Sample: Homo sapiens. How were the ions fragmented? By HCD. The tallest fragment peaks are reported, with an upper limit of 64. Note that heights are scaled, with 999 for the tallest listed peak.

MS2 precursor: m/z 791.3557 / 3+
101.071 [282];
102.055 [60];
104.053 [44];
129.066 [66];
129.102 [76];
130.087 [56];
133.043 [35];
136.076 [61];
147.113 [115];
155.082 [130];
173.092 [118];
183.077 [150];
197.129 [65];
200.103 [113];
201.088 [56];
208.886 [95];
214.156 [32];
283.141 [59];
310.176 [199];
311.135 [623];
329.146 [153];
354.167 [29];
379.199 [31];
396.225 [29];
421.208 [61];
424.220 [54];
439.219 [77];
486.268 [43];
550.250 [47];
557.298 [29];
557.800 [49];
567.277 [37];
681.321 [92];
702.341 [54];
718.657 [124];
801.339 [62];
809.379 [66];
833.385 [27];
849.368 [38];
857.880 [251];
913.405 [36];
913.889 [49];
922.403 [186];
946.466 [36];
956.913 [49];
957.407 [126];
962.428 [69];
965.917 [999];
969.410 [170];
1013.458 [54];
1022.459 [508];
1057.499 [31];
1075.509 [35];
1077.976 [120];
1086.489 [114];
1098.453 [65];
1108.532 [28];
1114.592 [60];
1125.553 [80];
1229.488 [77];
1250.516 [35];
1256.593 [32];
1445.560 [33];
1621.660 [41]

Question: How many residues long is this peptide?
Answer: Residues: 19.

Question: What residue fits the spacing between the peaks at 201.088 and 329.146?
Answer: Measured gap 128.058 versus residue mass 128.059: a match to glutamine (Q).

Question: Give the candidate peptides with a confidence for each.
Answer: EAQLSELRSEMEC(cam)QNQEYK (near certain)

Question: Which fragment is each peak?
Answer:
y1 147.11
y2 310.18
y3 439.22
y4 567.28
y5 681.32
y6 809.38
y7 969.41
y8 1098.45
y9 1229.49
y11 1445.56
y12++ 801.34
y13++ 857.88
y14++ 922.40
y15++ 965.92
y16++ 1022.46
y17++ 1086.49
b2 201.09
b3 329.15
y1-H2O 129.10
y1-NH3 130.09
y3-H2O 421.21
y4-NH3 550.25
y13-NH3++ 849.37
y14-H2O++ 913.41
y14-NH3++ 913.89
y15-H2O++ 956.91
y15-NH3++ 957.41
y16-H2O++ 1013.46
y17-NH3++ 1077.98
b2-H2O 183.08
b3-H2O 311.14
b4-H2O 424.22
b10-H2O 1125.55
b11-H2O 1256.59
a1 102.06
a2 173.09
internal-AQ 200.10
internal-SELR 486.27
Imm-Q 101.07
Imm-M 104.05
Imm-C(cam) 133.04
Imm-Y 136.08

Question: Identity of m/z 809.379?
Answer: The ion y6 accounts for m/z 809.379: the last 6 residues (QNQEYK), charge 1+.

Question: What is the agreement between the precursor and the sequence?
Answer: The calculated m/z equals 791.3546; accordingly, the error equals +1.4 ppm.